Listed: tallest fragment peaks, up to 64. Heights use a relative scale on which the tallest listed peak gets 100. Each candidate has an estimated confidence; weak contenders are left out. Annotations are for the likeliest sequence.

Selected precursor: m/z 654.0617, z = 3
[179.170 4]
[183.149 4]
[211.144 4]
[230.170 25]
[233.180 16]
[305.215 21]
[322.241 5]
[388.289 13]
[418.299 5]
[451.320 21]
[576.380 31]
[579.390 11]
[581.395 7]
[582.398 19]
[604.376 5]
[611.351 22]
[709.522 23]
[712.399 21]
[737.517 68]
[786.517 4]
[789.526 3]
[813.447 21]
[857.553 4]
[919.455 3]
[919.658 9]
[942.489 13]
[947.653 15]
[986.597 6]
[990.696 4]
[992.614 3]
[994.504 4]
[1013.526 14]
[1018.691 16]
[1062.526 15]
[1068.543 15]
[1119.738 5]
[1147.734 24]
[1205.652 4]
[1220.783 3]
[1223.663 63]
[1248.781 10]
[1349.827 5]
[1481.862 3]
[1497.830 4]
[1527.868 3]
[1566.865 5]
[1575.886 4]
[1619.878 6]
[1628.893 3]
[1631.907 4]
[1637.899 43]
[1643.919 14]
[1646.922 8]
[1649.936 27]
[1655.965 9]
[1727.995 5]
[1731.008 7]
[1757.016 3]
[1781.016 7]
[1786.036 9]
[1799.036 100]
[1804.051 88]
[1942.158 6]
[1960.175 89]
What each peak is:
305.215,intact tag
451.320,y(1)
611.351,y(2)
709.522,a(1)
712.399,y(3)
737.517,b(1)
813.447,y(4)
919.658,a(3)
942.489,y(5)
947.653,b(3)
990.696,a(4)
1013.526,y(6)
1018.691,b(4)
1119.738,a(5)
1147.734,b(5)
1205.652,y(8)-18
1220.783,a(6)
1223.663,y(8)
1248.781,b(6)
1349.827,b(7)
1960.175,precursor
Proposed peptide: [TMTpro]-K[TMTpro]PLAETTC[Carbamidomethyl]K[TMTpro]
How sure: confident
Chemical formula: C68[13C]21H153N15[15N]6O24S
Precursor error: -0.6 ppm
Cleavages seen: 7 of 8
Taxon: Python bivittatus
Neutral mass: 1959.163 Da
Stretches of unproven order: P2-L3

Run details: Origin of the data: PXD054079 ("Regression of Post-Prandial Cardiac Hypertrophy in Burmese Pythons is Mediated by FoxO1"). This sample is of Python bivittatus origin. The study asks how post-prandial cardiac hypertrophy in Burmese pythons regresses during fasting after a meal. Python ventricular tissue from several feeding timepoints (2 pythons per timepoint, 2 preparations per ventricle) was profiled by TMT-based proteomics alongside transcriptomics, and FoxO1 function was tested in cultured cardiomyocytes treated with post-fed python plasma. Experimental condition: material: heart ventricle tissue; mixed: pooled feeding timepoints (TMT multiplex). Peptides were produced with trypsin as the protease. Instrument for these spectra: Q Exactive HF-X. Peaks come from MaxQuant's processed lists, in which most multiply charged fragments are given as 1+.